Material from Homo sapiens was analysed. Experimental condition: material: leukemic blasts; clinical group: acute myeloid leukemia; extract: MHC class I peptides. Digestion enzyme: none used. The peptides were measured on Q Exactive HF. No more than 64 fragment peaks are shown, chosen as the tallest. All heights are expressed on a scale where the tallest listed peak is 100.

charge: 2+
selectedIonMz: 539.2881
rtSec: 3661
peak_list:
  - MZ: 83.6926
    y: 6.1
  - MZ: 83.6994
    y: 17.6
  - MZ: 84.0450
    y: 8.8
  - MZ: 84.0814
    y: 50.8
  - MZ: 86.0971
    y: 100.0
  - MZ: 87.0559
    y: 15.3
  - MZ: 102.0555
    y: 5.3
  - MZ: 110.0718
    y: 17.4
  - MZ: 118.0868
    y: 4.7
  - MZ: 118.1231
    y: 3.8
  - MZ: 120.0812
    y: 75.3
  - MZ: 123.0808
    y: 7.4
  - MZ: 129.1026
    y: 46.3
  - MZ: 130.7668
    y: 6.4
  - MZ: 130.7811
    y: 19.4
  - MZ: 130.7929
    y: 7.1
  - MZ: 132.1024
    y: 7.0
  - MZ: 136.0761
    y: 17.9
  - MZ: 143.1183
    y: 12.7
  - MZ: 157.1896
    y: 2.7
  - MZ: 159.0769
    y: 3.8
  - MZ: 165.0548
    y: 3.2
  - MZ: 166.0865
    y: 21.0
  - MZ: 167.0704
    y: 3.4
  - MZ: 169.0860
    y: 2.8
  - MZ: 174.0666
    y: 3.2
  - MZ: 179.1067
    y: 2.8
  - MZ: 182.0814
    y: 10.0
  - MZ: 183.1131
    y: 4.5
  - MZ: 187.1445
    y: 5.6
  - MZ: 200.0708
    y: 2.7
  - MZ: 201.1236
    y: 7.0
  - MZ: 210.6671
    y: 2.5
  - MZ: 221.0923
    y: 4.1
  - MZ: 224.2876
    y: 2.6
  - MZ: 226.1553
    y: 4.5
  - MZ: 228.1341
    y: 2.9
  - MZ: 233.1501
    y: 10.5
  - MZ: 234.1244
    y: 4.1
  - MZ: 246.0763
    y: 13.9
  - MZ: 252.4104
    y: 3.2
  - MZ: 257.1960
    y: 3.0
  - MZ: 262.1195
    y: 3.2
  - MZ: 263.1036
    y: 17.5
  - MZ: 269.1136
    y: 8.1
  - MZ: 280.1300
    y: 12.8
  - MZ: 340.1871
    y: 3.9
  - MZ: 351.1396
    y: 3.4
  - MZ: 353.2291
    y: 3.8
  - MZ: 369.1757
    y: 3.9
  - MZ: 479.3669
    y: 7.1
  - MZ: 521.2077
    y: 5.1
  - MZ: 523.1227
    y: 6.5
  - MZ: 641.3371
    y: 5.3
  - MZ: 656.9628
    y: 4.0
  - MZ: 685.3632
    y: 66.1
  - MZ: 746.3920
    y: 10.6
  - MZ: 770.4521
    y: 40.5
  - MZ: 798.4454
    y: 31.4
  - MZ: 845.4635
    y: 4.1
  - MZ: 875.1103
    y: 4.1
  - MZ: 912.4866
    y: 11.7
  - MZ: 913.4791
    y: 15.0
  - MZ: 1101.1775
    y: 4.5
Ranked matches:
#1 KPTDSRINF | 70%
#2 RPVSSTGINF | 15%
More than one peptide fits the precursor and some of the fragments.
Neutral mass: 1076.562 Da
Ions assigned for the leading candidate:
immonium L/I 86.0971
immonium F 120.0812
b6 685.3632
immonium K-NH3 84.0814
a7 770.4521
b7 798.4454
y1 166.0865
y2-NH3 263.1036
immonium N 87.0559
y2 280.1300
b8 912.4866
b2 226.1553
y2-H2O 262.1195
int. IN 228.1341